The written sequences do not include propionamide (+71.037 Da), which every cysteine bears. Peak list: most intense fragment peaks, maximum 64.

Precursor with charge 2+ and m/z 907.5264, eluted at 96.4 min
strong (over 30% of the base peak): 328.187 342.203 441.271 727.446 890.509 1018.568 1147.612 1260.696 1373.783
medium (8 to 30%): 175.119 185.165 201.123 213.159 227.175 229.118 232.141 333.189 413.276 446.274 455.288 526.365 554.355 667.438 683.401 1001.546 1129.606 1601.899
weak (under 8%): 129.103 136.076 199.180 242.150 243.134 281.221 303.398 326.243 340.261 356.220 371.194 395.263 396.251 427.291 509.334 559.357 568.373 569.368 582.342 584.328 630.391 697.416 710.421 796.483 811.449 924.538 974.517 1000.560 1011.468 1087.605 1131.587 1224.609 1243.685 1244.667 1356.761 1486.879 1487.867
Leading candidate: VLDILLEQYPALITGR
Confidence: 99%
Other candidates: none
Calculated monoisotopic mass: 1813.0349 Da
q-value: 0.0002
Protein's organism: Homo sapiens
Fragment ions: {"Y immonium": 136.076, "y1": 175.119, "a2": 185.165, "internal IL-28": 199.180, "internal LD-28": 201.123, "b2": 213.159, "internal IL": 227.175, "internal LD": 229.118, "y2": 232.141, "internal LE": 243.134, "b3": 328.187, "y3": 333.189, "internal ILL": 340.261, "internal LDI": 342.203, "internal LLE": 356.220, "internal LEQ": 371.194, "internal PALI": 395.263, "a4": 413.276, "b4": 441.271, "y4": 446.274, "internal LDIL": 455.288, "a5": 526.365, "b5": 554.355, "y5": 559.357, "y6": 630.391, "b6": 667.438, "y7-17": 710.421, "y7": 727.446, "b7": 796.483, "y8": 890.509, "b8": 924.538, "y9-18": 1000.560, "y9-17": 1001.546, "y9": 1018.568, "b9": 1087.605, "y10-18": 1129.606, "y10": 1147.612, "y11": 1260.696, "y12-17": 1356.761, "y12": 1373.783, "y14": 1601.899}

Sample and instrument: Material from Homo sapiens was analysed. The sample: material: anti-Flag immunoprecipitate from whole-cell lysate; extract: Flag affinity pull-down, SDS-PAGE gel bands. Protease: trypsin. Spectra were recorded on Q Exactive HF using HCD fragmentation.